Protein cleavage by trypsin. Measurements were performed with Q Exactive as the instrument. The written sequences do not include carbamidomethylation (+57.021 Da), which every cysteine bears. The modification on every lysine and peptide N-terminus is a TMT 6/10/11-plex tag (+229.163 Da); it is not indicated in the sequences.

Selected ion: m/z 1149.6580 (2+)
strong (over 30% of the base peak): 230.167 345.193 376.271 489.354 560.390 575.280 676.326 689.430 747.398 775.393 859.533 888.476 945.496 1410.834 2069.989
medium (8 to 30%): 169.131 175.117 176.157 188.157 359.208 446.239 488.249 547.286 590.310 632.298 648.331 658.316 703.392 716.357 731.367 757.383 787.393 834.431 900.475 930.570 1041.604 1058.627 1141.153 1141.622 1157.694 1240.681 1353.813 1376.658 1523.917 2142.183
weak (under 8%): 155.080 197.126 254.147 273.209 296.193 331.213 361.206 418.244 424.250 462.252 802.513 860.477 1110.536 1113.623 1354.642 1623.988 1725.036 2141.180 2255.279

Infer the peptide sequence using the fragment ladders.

Precursor m/z 1149.6580 at 2+ works out to 2297.301 Da neutral mass.

In the y series, reading runs from the C-terminus and begins at water plus a proton (19.018):
y1 376.271: +357.253 = K(+229.16)
y2 489.354: +113.083 = L/I
y3 560.390: +71.036 = A
y4 689.430: +129.040 = E
y5 802.513: +113.083 = L/I
y6 859.533: +57.020 = G
y7 930.570: +71.037 = A
y8 1058.627: +128.057 = Q
y9 1157.694: +99.067 = V
y11 1353.813: +196.119 = a gap that may be P + V (this step gives no order)
y12 1410.834: +57.021 = G
y13 1523.917: +113.083 = L/I
From the final y ion to the full peptide (MH+): 774.39 = a stretch of undetermined residues

Reading from the N-terminal end, the b series starts at a proton (1.007):
b1 345.193: +344.186 = D with the terminal +229.16
b2 446.239: +101.046 = T
b3 575.280: +129.041 = E
b4 676.326: +101.046 = T
b5 775.393: +99.067 = V
b6 888.476: +113.083 = L/I
b7 945.496: +57.020 = G
b9 1141.622: +196.126 = a gap that may be P + V (this step gives no order)
b10 1240.681: +99.059 = V

Combined: DTETVLG[196.126 Da]VQAGLEALK. These steps give only the mass of each gap. Each L may be isoleucine.

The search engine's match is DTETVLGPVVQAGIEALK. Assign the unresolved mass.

The gap of 196.126 is PV, calculated 196.121.
Calculated mass 2297.325 Da; observed 2297.301 Da.

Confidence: 99%
Fragment annotation:
m/z 155.080: GP internal
m/z 169.131: PV-CO internal
m/z 197.126: PV internal
m/z 230.167: whole tag
m/z 254.147: GPV internal
m/z 296.193: PVV internal
m/z 345.193: b1
m/z 376.271: y1
m/z 418.244: a2
m/z 424.250: PVVQ internal
m/z 446.239: b2
m/z 489.354: y2
m/z 547.286: a3
m/z 560.390: y3
m/z 575.280: b3
m/z 648.331: a4
m/z 658.316: b4-H2O
m/z 676.326: b4
m/z 689.430: y4
m/z 747.398: a5
m/z 757.383: b5-H2O
m/z 775.393: b5
m/z 802.513: y5
m/z 859.533: y6
m/z 860.477: a6
m/z 888.476: b6
m/z 930.570: y7
m/z 945.496: b7
m/z 1041.604: y8-NH3
m/z 1058.627: y8
m/z 1113.623: a9
m/z 1141.622: b9
m/z 1157.694: y9
m/z 1240.681: b10
m/z 1353.813: y11
m/z 1410.834: y12
m/z 1523.917: y13